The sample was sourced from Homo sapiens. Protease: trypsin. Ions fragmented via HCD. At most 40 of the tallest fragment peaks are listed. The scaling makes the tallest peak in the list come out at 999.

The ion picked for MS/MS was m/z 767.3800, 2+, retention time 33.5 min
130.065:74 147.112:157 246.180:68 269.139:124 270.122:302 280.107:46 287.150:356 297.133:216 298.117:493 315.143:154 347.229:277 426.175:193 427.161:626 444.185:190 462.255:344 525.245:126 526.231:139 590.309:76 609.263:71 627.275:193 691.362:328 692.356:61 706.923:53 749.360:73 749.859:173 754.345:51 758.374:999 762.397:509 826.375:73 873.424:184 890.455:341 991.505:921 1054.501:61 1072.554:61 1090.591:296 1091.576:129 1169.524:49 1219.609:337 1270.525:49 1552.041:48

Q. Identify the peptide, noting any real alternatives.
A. QWEVTQATQN[Deamidated]TVK (prob. 0.99)

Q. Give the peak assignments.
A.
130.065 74 ?
147.112 157 y(1)
246.180 68 y(2)
269.139 124 ?
270.122 302 ?
280.107 46 ?
287.150 356 a(2)
297.133 216 b(2)-H2O
298.117 493 b(2)-NH3
315.143 154 b(2)
347.229 277 y(3)
426.175 193 b(3)-H2O
427.161 626 b(3)-NH3
444.185 190 b(3)
462.255 344 y(4)
525.245 126 b(4)-H2O
526.231 139 b(4)-NH3
590.309 76 y(5)
609.263 71 ?
627.275 193 b(5)-NH3
691.362 328 y(6)
692.356 61 ?
706.923 53 ?
749.360 73 ?
749.859 173 ?
754.345 51 b(6)-H2O
758.374 999 precursor-H2O 2+
762.397 509 y(7)
826.375 73 b(7)-NH3
873.424 184 y(8)-NH3
890.455 341 y(8)
991.505 921 y(9)
1054.501 61 b(9)-H2O
1072.554 61 y(10)-H2O
1090.591 296 ?
1091.576 129 ?
1169.524 49 b(10)-H2O
1219.609 337 y(11)
1270.525 49 ?
1552.041 48 ?

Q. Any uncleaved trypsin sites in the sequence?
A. There are none.

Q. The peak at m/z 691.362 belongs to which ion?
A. What appears at m/z 691.362 is y(6), namely the last 6 residues (TQNTVK), charge 1+.